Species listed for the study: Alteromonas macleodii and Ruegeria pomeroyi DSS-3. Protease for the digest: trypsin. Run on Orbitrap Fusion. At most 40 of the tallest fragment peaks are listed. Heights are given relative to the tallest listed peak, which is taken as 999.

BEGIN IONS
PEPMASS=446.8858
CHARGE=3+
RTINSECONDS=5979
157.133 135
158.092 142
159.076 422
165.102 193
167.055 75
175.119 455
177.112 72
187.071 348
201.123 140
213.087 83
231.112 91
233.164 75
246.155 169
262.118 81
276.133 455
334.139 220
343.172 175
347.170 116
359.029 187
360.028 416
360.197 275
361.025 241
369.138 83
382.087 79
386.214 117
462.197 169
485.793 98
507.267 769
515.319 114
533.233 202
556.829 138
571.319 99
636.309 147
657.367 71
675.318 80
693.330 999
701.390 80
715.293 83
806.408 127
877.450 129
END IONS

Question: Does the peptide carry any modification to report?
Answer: None to report.

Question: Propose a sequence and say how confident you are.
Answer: DAFQALGEFNAR
Reliability: 0.99

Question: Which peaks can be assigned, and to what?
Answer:
158.092 y1-NH3
159.076 a2
175.119 y1
187.071 b2
246.155 y2
262.118 int. FN
276.133 int. FQ
334.139 b3
343.172 y3-NH3
347.170 y6^2
360.197 y3
462.197 b4
507.267 y4
533.233 b5
636.309 y5
675.318 y6-H2O
693.330 y6
806.408 y7
877.450 y8

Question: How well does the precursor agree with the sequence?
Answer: The theoretical value, m/z 446.8861, yields a relative error of -0.6 ppm.

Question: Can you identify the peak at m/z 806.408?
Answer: The signal at m/z 806.408 is annotated y7: the last 7 residues (LGEFNAR), charge 1+.

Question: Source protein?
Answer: Amidase, hydantoinase/carbamoylase family (SPO3304, Q5LNA8, Ruegeria pomeroyi), residues 221 to 232.